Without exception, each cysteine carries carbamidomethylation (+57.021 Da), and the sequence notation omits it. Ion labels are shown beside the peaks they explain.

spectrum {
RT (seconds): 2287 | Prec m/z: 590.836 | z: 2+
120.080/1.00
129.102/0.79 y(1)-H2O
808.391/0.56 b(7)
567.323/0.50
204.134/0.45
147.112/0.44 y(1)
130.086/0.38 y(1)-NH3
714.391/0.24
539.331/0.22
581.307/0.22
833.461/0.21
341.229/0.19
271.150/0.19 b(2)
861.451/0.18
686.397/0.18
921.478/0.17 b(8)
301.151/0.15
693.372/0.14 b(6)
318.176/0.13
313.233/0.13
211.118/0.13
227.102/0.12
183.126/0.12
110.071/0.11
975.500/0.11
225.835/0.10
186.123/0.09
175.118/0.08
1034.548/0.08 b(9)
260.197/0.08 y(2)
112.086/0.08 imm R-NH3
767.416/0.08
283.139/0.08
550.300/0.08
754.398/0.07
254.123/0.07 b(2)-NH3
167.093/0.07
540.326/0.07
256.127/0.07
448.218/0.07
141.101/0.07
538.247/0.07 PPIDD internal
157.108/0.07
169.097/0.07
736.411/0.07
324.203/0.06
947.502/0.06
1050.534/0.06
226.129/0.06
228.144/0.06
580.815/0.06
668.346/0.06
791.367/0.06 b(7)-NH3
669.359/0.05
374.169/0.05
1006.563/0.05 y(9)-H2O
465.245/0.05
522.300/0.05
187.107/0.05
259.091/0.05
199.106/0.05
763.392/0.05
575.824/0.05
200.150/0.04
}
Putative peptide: RNPPIDDLIK (confidence 99%)
Calculated monoisotopic mass: 1179.6612 Da; Matched intensity: 33%; Backbone bonds with an ion: 5 of 9; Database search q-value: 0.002; Measured neutral mass: 1179.657 Da; Residues whose order the peaks leave open: R1-N2, P3-D6

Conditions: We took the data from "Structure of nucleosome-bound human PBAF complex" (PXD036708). The biological material was derived from Homo sapiens. Experimental condition: strain: Expi293F; material: purified recombinant PBAF complex bound to acetylated nucleosome; treatment: DSS cross-linking with ADP-BeF3. The protease used was trypsin. Tandem mass spectra were obtained on Q Exactive by means of HCD fragmentation.